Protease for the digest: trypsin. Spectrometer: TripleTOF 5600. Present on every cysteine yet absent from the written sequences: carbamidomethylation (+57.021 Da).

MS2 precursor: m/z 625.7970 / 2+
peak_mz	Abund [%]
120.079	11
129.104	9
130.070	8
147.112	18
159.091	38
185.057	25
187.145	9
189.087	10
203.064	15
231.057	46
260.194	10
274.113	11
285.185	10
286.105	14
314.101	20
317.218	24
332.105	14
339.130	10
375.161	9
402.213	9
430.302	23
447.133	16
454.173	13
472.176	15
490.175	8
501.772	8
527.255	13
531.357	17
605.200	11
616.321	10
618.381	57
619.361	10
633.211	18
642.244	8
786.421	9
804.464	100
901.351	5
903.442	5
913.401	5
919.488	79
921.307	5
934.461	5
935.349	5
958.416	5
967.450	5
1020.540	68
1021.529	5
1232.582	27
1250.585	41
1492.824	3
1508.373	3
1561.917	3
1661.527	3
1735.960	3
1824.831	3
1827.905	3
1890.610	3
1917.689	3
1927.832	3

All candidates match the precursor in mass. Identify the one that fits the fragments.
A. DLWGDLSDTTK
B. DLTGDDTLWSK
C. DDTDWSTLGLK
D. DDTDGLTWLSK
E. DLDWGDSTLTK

DDTDWSTLGLK, candidate C.

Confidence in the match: 99%
Annotation: 129.104 -> y1-18 | 147.112 -> y1 | 159.091 -> immonium W | 189.087 -> internal ST | 203.064 -> a2 | 231.057 -> b2 | 260.194 -> y2 | 314.101 -> b3-18 | 317.218 -> y3 | 332.105 -> b3 | 430.302 -> y4 | 447.133 -> b4 | 501.772 -> y9-18^2 | 531.357 -> y5 | 618.381 -> y6 | 633.211 -> b5 | 804.464 -> y7 | 919.488 -> y8 | 1020.540 -> y9 | 1250.585 -> precursor